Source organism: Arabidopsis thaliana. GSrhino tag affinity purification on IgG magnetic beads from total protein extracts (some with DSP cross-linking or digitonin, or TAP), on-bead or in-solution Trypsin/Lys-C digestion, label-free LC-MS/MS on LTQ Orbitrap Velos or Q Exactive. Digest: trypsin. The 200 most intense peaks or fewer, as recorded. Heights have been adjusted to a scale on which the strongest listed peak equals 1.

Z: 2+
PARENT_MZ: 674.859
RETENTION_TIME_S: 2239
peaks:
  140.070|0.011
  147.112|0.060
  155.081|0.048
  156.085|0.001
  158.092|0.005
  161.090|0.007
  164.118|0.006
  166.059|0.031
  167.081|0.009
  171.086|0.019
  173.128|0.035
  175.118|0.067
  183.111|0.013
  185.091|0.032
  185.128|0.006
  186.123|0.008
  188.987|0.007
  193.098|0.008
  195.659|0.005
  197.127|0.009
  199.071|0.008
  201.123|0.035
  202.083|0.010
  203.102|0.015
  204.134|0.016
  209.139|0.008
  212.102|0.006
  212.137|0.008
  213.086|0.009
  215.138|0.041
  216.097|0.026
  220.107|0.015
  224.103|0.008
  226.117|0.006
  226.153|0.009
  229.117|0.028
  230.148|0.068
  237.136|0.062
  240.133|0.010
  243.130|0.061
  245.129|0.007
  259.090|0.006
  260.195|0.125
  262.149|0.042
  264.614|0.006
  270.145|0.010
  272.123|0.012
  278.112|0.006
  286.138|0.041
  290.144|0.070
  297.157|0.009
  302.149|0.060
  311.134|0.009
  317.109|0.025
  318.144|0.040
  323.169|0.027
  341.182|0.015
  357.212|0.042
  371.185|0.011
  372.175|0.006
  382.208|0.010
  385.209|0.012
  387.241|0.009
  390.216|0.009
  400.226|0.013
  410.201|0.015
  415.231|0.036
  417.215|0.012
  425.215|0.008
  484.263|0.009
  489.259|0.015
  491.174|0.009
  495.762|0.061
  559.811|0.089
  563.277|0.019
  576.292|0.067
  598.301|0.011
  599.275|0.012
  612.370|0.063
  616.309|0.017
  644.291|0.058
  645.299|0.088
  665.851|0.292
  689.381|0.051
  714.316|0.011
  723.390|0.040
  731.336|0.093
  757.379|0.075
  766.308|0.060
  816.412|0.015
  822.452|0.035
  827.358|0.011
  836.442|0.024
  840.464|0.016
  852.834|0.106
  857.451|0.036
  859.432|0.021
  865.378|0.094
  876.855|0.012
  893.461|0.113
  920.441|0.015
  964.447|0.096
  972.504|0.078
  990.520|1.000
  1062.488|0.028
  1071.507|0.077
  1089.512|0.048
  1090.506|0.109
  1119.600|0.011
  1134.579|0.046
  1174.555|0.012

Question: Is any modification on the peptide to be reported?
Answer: None to report.

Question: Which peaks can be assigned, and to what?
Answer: {"147.11": "y1 +K", "260.20": "y2 +L", "489.26": "y4 +ND", "576.29": "y5 +S", "689.38": "y6 +L", "836.44": "y7 +F", "893.46": "y8 +G", "990.52": "y9 +P", "495.76": "y9^2", "559.81": "y10^2 +K", "1089.51": "b10", "357.21": "y3-H2O", "972.50": "y9-H2O", "213.09": "b2-H2O", "341.18": "b3-H2O", "1071.51": "b10-H2O", "203.10": "a2", "665.85": "precursor-H2O^2", "155.08": "int. PG", "173.13": "int. LS-CO", "183.11": "int. LS-H2O", "201.12": "int. LS", "202.08": "int. SN", "212.14": "int. TK-H2O", "226.15": "int. KP", "229.12": "int. DL", "230.15": "int. TK", "302.15": "int. PGF", "317.11": "int. SND", "415.23": "int. PGFL", "156.09": "int. PG isotope"}

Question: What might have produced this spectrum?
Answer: ETKPGFLSNDLK
Reliability: 0.99